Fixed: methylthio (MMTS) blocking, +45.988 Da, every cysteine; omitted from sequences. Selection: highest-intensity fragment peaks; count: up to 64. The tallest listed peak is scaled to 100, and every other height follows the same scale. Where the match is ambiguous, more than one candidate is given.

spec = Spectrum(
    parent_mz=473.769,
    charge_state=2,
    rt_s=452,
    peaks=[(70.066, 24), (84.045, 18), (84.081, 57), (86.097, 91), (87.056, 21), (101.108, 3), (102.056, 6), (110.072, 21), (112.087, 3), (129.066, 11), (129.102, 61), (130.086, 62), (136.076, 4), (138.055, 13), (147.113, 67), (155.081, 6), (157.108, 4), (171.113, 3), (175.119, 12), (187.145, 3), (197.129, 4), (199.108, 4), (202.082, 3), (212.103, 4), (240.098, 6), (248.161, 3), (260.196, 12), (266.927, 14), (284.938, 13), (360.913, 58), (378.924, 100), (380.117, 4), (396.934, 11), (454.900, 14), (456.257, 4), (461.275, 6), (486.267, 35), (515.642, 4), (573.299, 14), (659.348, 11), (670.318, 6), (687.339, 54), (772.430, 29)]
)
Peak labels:
147.113	y1
260.196	y2
461.275	y4
486.267	b4
573.299	b5
687.339	b6
129.102	y1-18
130.086	y1-17
670.318	b6-17
659.348	a6
202.082	int(SN)
84.081	imm K-17
86.097	imm L/I
87.056	imm N
101.108	imm K
112.087	imm R-17
Sequence: RLTDSNLK (confidence 98%)
Modified residues: none
Calculated monoisotopic mass: 945.5243 Da
Cleavages seen: 4 of 7
Residues the ladder does not order: R1-D4

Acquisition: Organism of origin: Homo sapiens. Sample details: strain: HEK293T; material: cells (anti-FLAG immunoprecipitate); time: 48 h after transfection; extract: glycine eluate, trypsin digest. The protease used was trypsin. Fragmentation was carried out by HCD, with Q Exactive as the instrument.